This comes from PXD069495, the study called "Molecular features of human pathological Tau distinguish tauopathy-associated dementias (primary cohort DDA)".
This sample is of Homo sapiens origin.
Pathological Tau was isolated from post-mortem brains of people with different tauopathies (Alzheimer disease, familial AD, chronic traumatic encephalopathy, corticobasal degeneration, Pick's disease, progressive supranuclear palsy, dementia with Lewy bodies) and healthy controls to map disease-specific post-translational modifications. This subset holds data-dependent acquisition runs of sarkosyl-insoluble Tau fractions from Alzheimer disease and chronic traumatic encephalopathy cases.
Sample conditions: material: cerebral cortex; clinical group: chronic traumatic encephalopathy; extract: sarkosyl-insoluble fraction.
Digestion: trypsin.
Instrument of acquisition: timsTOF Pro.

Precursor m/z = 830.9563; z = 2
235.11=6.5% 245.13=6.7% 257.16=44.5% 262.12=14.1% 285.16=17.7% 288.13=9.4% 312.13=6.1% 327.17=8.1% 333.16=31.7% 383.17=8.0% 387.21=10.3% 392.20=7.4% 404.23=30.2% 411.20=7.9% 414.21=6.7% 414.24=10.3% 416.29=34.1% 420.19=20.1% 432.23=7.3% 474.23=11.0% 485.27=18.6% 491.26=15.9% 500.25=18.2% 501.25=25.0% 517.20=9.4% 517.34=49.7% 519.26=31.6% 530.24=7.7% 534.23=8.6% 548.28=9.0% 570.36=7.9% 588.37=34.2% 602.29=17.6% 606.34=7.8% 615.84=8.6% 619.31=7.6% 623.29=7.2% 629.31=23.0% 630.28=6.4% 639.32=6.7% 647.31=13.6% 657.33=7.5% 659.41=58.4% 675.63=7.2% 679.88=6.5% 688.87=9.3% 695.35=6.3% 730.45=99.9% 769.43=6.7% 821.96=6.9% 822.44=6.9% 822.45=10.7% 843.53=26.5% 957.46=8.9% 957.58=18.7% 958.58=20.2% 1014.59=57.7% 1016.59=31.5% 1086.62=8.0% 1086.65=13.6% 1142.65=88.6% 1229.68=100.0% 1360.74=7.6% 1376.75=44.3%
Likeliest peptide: GGAVFSGAGNIAAATGLVK (very strong)
Chemical formula: C73H121N21O23
Explained intensity: 70%
Cleavages seen: 11 of 18
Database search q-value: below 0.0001
Measured neutral mass: 1659.898 Da
Cleavage: one end was not made by the enzyme
Residues whose order the peaks leave open: G1-V4, G7-A8, G16-K19
Ions assigned:
257.16 → a4
285.16 → b4
404.23 → a5
414.21 → b5-H2O
416.29 → y4
432.23 → b5
491.26 → a6
501.25 → b6-H2O
517.34 → y5
519.26 → b6
570.36 → y6-H2O
588.37 → y6
606.34 → y14-H2O++
629.31 → b8-H2O
647.31 → b8
659.41 → y7
679.88 → y15-H2O++
688.87 → y15++
730.45 → y8
821.96 → prec-H2O++
822.44 → prec-NH3++
822.45 → prec-H2O++ 13C
843.53 → y9
957.58 → y10
958.58 → y10 13C
1014.59 → y11
1142.65 → y13
1229.68 → y14
1376.75 → y15